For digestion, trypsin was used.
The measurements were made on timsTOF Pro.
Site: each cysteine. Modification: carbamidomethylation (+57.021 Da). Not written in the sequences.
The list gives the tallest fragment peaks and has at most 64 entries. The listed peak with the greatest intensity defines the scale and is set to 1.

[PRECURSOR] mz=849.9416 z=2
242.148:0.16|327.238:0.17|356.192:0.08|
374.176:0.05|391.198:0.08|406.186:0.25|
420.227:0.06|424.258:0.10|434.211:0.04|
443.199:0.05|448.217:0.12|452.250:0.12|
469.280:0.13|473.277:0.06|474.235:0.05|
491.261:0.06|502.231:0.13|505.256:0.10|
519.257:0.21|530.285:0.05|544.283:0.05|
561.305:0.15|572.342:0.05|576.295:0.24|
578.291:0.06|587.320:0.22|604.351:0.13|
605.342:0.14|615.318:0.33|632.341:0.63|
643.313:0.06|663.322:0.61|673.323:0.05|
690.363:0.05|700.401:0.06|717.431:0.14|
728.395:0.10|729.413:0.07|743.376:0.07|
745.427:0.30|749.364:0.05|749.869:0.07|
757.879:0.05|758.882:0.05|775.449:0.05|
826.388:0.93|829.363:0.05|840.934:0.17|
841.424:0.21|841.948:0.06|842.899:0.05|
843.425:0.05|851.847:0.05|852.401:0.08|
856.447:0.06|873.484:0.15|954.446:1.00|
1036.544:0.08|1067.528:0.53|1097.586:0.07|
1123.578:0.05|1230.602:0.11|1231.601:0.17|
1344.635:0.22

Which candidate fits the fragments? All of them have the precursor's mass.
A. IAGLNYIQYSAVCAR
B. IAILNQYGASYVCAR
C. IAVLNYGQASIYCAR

IAGLNYIQYSAVCAR, labeled A. Compare the matched b and y ions: 17 for A, 5 for B and 2 for C.

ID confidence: confident, 99%
Marked peaks:
  954.446 y8
  826.388 y7
  632.341 b6
  663.322 y6
  1067.528 y9
  615.318 b6-NH3
  745.427 b7
  406.186 y3
  576.295 y5
  1344.635 y11
  519.257 int(NYIQ)
  841.424 p-NH3(2+)
  840.934 p-H2O(2+)
  1231.601 y10 isotope
  242.148 b3
  873.484 b8
  717.431 a7
  469.280 b5
  452.250 b5-NH3
  448.217 int(GLNY)
  1230.602 y10
  505.256 y4
  728.395 b7-NH3
  356.192 int(AGLN)
  391.198 int(LNY)
  1036.544 b9
  749.869 y13-NH3(2+) isotope
  856.447 b8-NH3
  1123.578 b10
  749.364 y13-NH3(2+)
  757.879 y13(2+)